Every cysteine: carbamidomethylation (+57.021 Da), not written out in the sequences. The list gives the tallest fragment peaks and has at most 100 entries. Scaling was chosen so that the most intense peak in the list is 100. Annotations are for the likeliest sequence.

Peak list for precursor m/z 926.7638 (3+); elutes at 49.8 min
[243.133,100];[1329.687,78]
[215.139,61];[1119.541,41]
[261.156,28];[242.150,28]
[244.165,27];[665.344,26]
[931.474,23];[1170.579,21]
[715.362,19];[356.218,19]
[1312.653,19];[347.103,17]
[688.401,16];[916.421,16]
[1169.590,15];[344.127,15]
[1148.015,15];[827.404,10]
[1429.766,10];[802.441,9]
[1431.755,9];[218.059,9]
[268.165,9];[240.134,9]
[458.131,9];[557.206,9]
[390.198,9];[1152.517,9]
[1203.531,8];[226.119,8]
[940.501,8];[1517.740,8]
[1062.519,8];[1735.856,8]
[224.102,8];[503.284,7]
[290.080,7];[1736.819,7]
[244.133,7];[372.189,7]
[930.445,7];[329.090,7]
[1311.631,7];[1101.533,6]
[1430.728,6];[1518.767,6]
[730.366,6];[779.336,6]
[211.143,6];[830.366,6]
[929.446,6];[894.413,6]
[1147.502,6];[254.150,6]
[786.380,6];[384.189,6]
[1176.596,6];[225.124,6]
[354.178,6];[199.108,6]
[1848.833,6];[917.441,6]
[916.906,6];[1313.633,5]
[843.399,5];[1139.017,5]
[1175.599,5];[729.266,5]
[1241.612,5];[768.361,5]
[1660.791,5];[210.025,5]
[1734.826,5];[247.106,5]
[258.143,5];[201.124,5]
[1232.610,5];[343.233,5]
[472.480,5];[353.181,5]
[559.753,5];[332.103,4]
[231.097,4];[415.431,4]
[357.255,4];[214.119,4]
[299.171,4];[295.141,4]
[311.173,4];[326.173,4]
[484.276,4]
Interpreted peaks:
  243.133 b2+
  1329.687 y12+
  215.139 a2+
  1119.541 y10+
  261.156 y2+
  242.150 internal-LQ
  665.344 y12++
  931.474 y8+
  356.218 b3+
  1312.653 y12-NH3+
  347.103 internal-GCE
  688.401 y6+
  916.421 y17-H2O++
  1148.015 y21++
  802.441 y7+
  218.059 internal-GC
  268.165 internal-PLG
  390.198 y3+
  1203.531 y22-NH3++
  1517.740 y14+
  1062.519 y9+
  503.284 y4+
  290.080 internal-CE
  244.133 y2-NH3+
  372.189 y3-H2O+
  930.445 b8+ iso1
  329.090 internal-GCE-H2O
  1101.533 y10-H2O+
  1430.728 y13+
  211.143 internal-PL
  830.366 b7+
  929.446 b8+
  225.124 b2-H2O+
  199.108 internal-TP
  916.906 y17-NH3++
  1139.017 y21-H2O++
  1660.791 y15-NH3+
  1734.826 y16+
  1232.610 y11+
  299.171 internal-LQG
  484.276 b4+
Peptide candidates:
1. LELQGCEVN[Deamidated]GCSTPLGMENGKIENK (confidence 85%)
2. LELQGCEVNGCSTPLGMENGKIENK at M+1 (confidence 10%)
The 1 Da shift has two readings: isotope or deamidation.
Calculated mass: 2777.2670 Da; Organism: Homo sapiens

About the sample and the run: Sample origin: Homo sapiens. Sample conditions: clinical group: rheumatoid arthritis; material: CD4+ T cells; method: LC-MS/MS Q Exactive. Digestion: trypsin. Fragmentation mode: HCD.